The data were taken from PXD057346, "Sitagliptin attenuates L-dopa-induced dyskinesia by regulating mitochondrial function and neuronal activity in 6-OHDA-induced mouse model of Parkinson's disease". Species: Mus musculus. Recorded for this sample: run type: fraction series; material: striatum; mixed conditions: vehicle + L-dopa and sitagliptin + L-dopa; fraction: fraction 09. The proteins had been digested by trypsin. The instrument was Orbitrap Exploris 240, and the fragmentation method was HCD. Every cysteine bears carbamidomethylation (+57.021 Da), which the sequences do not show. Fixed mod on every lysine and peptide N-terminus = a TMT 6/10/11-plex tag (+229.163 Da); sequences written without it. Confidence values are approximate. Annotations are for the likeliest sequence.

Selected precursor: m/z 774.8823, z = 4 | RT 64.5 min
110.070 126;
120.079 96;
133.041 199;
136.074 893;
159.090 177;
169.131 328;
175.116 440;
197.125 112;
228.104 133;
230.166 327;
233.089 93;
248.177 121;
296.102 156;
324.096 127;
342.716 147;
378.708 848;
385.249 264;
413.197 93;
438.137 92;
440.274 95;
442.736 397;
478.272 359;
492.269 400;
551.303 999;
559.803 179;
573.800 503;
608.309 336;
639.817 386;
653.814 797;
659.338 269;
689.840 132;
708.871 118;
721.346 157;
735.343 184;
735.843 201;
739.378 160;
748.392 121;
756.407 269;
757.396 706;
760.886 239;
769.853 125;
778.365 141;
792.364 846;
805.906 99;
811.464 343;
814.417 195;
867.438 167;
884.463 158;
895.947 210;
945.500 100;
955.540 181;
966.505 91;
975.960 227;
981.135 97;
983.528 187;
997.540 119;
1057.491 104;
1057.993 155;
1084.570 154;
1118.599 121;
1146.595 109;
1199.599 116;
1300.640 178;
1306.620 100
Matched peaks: y1 (175.12) | y3 (385.25) | y9++ (551.30) | y11++ (659.34) | y12++ (708.87) | y13++ (757.40) | y14++ (814.42) | y15++ (895.95) | y16++ (975.96) | y17++ (1057.49) | b5 (756.41) | b5++ (378.71) | b6 (884.46) | b6++ (442.74) | b7 (983.53) | b7++ (492.27) | b8 (1146.60) | b8++ (573.80) | b9 (1306.62) | b9++ (653.81) | b10++ (735.34) | b11++ (792.36) | y7-NH3 (811.46) | y8-NH3 (997.54) | y9-NH3 (1084.57) | y10-NH3 (1199.60) | y11-NH3 (1300.64) | y13-H2O++ (748.39) | y14-NH3++ (805.91) | b2-NH3 (440.27) | b5-NH3 (739.38) | b6-NH3 (867.44) | b7-NH3 (966.51) | a7 (955.54) | a8 (1118.60) | internal PV-CO (169.13) | internal PV (197.13) | internal YC-CO (296.10) | internal YC (324.10) | internal PVTD (413.20) | internal CYN (438.14) | C(cam) immonium (133.04) | Y immonium (136.07) | W immonium (159.09) | whole tag (230.17) | b10++ 13C (735.84) | y17++ 13C (1057.99)
Assignment: ARPSDQVYCYNPVTDSWSTVRPLR (confidence 0.99)
Elemental formula: C133[13C]4H211N38[15N]O41S; Calculated monoisotopic mass: 3095.5450 Da; Precursor mass error: -14.5 ppm; Share of listed intensity explained: 82%; Bonds covered: 12 of 23; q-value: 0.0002